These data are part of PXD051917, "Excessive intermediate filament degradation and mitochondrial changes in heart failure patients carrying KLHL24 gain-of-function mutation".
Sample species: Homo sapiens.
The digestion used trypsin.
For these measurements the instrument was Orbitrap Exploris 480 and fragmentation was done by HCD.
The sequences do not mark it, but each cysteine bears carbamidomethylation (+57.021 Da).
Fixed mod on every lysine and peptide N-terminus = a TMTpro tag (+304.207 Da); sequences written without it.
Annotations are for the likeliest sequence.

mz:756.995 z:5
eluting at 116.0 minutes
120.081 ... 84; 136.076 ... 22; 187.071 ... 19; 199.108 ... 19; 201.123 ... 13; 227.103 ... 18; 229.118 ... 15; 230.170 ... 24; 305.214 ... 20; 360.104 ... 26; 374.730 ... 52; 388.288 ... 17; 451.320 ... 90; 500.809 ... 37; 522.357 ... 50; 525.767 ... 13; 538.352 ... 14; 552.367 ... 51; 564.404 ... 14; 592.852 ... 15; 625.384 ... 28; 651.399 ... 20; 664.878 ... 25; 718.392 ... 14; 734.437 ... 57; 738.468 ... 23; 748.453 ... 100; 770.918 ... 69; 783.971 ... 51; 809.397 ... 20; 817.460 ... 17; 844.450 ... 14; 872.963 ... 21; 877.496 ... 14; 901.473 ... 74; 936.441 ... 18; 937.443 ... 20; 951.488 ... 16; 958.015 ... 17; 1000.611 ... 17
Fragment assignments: 451.320: y1+ +K, 522.357: y2+ +A, 651.399: y3+ +E, 748.453: y4+ +P, 374.730: y4++, 877.496: y5+ +E, 1000.611: b6+, 500.809: b6++, 592.852: b8++ +PS, 664.878: b10++ +SG, 770.918: b12++ +PD, 844.450: b13++ +F, 872.963: b14++ +G, 901.473: b15++ +G, 958.015: b16++ +L, 187.071: GE internal, 199.108: EP-CO internal, 201.123: SL internal, 227.103: EP internal, 229.118: VE internal, 120.081: immonium F, 305.214: intact tag
Matches: {"RSLEPLPSSGPDFGGLGEEAEFVEVEPEAK": "90%"}
Modifications: only the fixed ones; Chemical formula: C156[13C]14H264N36[15N]4O56; Monoisotopic mass: 3779.9391 Da; Matched intensity: 64%; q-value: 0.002; Protein match: Sorting and assembly machinery component 50 homolog (SAMM50, Q9Y512); Species: Homo sapiens; Peptide ends: one end was not made by the enzyme; Order taken from the database: R1-L6, P7-S8, S9-G10, P11-D12, G17-V25